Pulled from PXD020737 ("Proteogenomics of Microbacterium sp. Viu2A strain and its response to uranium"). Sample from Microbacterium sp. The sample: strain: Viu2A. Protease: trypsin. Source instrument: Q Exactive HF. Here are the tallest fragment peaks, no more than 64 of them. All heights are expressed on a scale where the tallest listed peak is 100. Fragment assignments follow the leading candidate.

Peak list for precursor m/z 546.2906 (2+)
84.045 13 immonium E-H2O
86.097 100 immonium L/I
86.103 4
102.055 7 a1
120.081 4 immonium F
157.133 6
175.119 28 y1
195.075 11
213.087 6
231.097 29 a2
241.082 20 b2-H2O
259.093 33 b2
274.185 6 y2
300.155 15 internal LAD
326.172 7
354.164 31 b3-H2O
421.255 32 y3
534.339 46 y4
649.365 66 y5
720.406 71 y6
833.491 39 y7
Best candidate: EELADIFVR 0.99
Modified residues: none
Elemental formula: C49H78N12O16
Theoretical neutral mass: 1090.5659 Da
Matched intensity: 94%
Cleavages seen: 7 of 8
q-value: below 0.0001
Observed mass: 1090.567 Da
Residues the ladder does not order: none